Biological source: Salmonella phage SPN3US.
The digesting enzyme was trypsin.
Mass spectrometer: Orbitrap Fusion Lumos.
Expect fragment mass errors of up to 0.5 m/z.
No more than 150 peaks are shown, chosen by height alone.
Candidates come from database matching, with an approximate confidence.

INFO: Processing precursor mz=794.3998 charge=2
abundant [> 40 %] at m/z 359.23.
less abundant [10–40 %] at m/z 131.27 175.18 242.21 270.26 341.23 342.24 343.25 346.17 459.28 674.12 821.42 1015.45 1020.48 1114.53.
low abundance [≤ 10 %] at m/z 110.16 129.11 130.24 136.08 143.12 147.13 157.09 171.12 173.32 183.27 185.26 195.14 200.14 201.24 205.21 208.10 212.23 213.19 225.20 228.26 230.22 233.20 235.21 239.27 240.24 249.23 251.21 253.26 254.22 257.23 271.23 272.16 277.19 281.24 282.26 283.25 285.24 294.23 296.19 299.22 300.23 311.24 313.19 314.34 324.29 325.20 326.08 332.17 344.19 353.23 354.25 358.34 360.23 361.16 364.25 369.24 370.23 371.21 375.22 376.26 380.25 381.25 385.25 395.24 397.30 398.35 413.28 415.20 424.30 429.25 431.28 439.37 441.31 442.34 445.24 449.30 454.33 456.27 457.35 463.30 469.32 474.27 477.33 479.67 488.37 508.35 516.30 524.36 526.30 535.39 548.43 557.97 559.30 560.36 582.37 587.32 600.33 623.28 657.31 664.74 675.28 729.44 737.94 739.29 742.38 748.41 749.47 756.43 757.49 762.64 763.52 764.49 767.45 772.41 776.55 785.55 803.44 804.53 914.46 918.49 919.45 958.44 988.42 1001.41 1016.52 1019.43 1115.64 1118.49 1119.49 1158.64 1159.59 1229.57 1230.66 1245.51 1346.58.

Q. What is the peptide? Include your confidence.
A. LQTMVGHFSIDPSR 99%

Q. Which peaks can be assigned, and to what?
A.
y3	359.23
y9	1015.45
b2	242.21
y12++	674.12
b3	343.25
y1	175.18
y7	821.42
y10	1114.53
y3-NH3	342.24
y3-H2O	341.23
b3-H2O	325.20
b2-NH3	225.20
y8	958.44
b11	1229.57
y12	1346.58
imm(H)	110.16
y6-NH3	657.31
y9 13C	1016.52
y3 13C	360.23
b7	767.45
y7-H2O	803.44
y5	587.32
b8	914.46
y10 13C	1115.64
y1-H2O	157.09
b9	1001.41
b7-H2O	749.47
b11 13C	1230.66

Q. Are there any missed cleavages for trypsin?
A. Zero missed sites.

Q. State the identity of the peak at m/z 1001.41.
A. mz=1001.41; ion=b9; description=the first 9 residues (LQTMVGHFS), charge 1+

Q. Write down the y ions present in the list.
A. y1, y3, y5, y7, y8, y9, y10 and y12.

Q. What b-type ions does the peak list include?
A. b2, b3, b7, b8, b9 and b11.